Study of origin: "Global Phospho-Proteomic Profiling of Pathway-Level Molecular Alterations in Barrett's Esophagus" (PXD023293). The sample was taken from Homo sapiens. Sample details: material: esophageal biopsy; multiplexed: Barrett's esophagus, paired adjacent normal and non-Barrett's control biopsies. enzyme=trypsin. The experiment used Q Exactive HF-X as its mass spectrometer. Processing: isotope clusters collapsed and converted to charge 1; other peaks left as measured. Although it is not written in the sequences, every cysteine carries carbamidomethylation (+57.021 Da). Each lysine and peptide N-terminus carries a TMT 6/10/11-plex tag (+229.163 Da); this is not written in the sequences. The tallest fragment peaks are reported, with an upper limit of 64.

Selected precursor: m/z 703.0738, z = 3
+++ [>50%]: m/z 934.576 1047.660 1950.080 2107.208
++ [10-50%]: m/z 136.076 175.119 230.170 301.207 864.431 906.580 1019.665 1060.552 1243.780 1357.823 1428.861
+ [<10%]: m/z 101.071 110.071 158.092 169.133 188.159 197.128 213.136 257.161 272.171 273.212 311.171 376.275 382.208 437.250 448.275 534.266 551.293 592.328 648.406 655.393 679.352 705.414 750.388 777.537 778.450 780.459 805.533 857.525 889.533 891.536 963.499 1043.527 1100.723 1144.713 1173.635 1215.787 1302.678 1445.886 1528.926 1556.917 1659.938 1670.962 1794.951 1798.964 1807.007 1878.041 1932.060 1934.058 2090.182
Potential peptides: {"AFKELPVNAQNYVR": "99%"}
Mods: only the fixed ones
Calculated mass: 2106.1992 Da
Share of listed intensity explained: 78%
Backbone bonds with an ion: 12 of 13
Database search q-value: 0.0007
Species: Homo sapiens
Order not fixed by the main ion series: Y12-V13
Peak annotations: [(101.071, "immonium Q"), (136.076, "immonium Y"), (158.092, "y1-NH3"), (169.133, "internal PV-CO"), (175.119, "y1"), (197.128, "internal PV"), (230.170, "whole tag"), (257.161, "y2-NH3"), (273.212, "a1"), (301.207, "b1"), (311.171, "internal PVN"), (382.208, "internal PVNA"), (437.250, "y3"), (448.275, "b2"), (534.266, "y4-NH3"), (551.293, "y4"), (679.352, "y5"), (750.388, "y6"), (777.537, "a3"), (805.533, "b3"), (864.431, "y7"), (906.580, "a4"), (934.576, "b4"), (963.499, "y8"), (1019.665, "a5"), (1043.527, "y9-NH3"), (1047.660, "b5"), (1060.552, "y9"), (1144.713, "b6"), (1173.635, "y10"), (1215.787, "a7"), (1243.780, "b7"), (1302.678, "y11"), (1357.823, "b8"), (1428.861, "b9"), (1528.926, "a10"), (1556.917, "b10"), (1659.938, "y12"), (1670.962, "b11"), (1807.007, "y13"), (2107.208, "precursor")]